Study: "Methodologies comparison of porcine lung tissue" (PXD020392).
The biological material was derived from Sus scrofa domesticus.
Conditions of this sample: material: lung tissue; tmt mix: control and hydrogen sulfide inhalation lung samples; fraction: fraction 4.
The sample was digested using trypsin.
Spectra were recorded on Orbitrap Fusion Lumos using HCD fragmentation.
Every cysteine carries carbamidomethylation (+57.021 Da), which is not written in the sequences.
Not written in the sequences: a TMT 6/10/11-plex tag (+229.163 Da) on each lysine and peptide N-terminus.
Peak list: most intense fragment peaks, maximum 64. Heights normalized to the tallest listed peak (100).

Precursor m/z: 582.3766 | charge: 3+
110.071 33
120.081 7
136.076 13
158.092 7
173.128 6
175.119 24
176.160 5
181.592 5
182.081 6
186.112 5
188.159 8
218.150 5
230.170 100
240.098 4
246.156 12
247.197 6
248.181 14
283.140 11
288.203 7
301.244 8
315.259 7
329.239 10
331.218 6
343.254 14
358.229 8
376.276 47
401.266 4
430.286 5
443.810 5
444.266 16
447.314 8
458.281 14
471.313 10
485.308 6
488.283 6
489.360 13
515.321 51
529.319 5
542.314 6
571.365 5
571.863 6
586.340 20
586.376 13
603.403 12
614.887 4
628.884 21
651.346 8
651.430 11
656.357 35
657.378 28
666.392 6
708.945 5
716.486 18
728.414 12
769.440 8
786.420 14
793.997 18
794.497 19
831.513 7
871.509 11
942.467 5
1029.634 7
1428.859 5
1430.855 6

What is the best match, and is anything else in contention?
VDKLDINIK
Match confidence: 99%

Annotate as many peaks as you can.
376.28,y1 +K
489.36,y2 +I
603.40,y3 +N
716.49,y4 +I
831.51,y5 +D
651.43,y7^2 +KL
708.95,y8^2 +D
329.24,b1 +V
444.27,b2 +D
401.27,b3^2 +K
1029.63,b5 +LD
515.32,b5^2
571.86,b6^2 +I
628.88,b7^2 +N
586.38,y3-NH3
301.24,a1
230.17,intact tag

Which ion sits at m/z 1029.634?
The ion b5 gives the peak at m/z 1029.634; it corresponds to the first 5 residues (VDKLD), charge 1+.

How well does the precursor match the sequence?
The error is +0.7 ppm, given a calculated m/z of 582.3762.

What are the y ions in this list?
y1, y2, y3, y4, y5, y7 and y8.